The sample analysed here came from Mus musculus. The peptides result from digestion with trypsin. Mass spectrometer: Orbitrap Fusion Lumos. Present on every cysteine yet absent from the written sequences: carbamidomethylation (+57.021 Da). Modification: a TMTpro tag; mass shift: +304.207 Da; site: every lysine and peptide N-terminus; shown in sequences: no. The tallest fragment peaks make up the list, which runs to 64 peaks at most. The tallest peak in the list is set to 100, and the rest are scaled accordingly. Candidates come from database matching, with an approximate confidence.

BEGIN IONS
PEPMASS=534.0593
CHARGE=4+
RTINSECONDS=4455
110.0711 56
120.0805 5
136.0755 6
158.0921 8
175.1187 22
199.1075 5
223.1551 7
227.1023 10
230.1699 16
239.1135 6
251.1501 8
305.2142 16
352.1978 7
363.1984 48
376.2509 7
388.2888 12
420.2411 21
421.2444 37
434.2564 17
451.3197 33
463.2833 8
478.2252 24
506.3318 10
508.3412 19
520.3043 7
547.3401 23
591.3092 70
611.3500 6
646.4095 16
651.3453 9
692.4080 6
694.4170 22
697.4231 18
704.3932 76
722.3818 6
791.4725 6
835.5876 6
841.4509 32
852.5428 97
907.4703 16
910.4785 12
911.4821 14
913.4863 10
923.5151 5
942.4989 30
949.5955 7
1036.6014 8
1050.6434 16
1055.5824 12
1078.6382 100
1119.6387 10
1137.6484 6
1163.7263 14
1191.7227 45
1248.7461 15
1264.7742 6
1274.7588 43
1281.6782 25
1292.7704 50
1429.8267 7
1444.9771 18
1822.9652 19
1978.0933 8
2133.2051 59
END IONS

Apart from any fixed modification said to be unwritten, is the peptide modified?
Negative.

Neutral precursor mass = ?
Applying (m/z − 1.00728) × 4 yields 2132.208 Da.

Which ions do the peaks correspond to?
110.0711 [imm(H)], 158.0921 [y(1)-NH3], 175.1187 [y(1)], 199.1075 [PE-CO internal], 223.1551 [HL-CO internal], 227.1023 [PE internal], 239.1135 [TH internal], 251.1501 [HL internal], 305.2142 [cleaved tag], 352.1978 [ITH internal], 363.1984 [y(3)], 478.2252 [y(4)], 591.3092 [y(5)], 704.3932 [y(6)], 841.4509 [y(7)], 852.5428 [b(2)], 942.4989 [y(8)], 949.5955 [b(3)], 1050.6434 [a(4)], 1055.5824 [y(9)], 1078.6382 [b(4)], 1163.7263 [a(5)], 1191.7227 [b(5)], 1264.7742 [a(6)], 1274.7588 [b(6)-H2O], 1281.6782 [y(11)], 1292.7704 [b(6)], 1429.8267 [b(7)], 2133.2051 [precursor]

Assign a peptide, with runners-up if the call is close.
KDPEITHLIDSTR
Estimated probability: 0.99

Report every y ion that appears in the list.
y1, y3, y4, y5, y6, y7, y8, y9 and y11.